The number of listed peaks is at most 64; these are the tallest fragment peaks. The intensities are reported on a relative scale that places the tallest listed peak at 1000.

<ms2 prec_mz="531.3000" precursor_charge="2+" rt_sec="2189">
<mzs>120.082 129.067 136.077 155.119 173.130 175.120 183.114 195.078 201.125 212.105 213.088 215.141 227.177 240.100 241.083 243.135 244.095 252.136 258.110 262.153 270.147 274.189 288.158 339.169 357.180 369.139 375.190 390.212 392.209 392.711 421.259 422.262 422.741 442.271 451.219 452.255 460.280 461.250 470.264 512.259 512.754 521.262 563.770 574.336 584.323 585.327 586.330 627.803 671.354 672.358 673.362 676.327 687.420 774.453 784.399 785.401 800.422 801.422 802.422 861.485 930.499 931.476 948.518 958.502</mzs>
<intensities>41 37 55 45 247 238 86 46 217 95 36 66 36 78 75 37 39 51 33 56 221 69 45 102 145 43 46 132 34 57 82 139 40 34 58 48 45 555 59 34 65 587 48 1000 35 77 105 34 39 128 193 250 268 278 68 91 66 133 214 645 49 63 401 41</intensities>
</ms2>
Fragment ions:
m/z 175.120: y1+
m/z 262.153: y2+
m/z 390.212: y3+
m/z 461.250: y4+
m/z 574.336: y5+
m/z 687.420: y6+
m/z 774.453: y7+
m/z 861.485: y8+
m/z 948.518: y9+
m/z 201.125: b2+
m/z 288.158: b3+
m/z 375.190: b4+
m/z 930.499: y9-H2O+
m/z 183.114: b2-H2O+
m/z 270.147: b3-H2O+
m/z 357.180: b4-H2O+
m/z 470.264: b5-H2O+
m/z 173.130: a2+
m/z 227.177: int(IL)
What it could be: {"LSSSILAQSR": "good, 90%"}
PTMs: none
Formula: C44H80N14O16
Theoretical neutral mass: 1060.5877 Da
Share of listed intensity explained: 56%
Backbone bonds with an ion: 9 of 9
Protein match: Perilipin-3 (PLIN3, O60664)
Species: Homo sapiens
Measured neutral mass: 1060.585 Da

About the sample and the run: The sample comes from Homo sapiens. Fragmentation used: HCD.